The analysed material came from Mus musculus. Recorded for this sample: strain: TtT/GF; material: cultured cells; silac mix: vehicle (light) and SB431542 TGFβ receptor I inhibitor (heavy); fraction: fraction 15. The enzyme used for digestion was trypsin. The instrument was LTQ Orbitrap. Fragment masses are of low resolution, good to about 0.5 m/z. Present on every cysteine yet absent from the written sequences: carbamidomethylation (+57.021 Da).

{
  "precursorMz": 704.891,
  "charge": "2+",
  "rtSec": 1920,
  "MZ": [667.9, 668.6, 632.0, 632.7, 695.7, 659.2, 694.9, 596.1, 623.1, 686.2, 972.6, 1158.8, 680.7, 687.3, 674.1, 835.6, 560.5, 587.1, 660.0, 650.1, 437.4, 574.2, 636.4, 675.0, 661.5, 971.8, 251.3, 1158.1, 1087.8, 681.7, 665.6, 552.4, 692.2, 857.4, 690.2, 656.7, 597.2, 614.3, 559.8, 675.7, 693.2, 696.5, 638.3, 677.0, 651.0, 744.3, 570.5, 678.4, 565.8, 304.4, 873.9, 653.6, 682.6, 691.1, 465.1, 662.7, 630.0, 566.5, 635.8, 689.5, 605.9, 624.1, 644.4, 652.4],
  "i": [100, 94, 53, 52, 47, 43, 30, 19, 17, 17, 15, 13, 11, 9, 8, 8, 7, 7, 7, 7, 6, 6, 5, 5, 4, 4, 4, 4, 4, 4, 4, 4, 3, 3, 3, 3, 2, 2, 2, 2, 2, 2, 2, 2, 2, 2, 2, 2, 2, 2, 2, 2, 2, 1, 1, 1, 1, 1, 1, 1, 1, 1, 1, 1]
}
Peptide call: HLADHGLLSGVQR(+6)
How sure: probable, 90%
Molecular formula: C54[13C]6H99N21O18; Share of listed intensity explained: 17%; Source protein: Small ribosomal subunit protein uS14m (Mrps14, Q9CR88); Organism: Mus musculus; Observed mass: 1407.767 Da; Order not shown by the fragments: G6-L7, S9-R13
Peak assignments: 552.4 [y5], 665.6 [y6], 835.6 [y8], 972.6 [y9], 1087.8 [y10], 1158.8 [y11], 636.4 [y12++], 251.3 [b2], 437.4 [b4], 574.2 [b5], 857.4 [b8], 695.7 [parent-H2O++]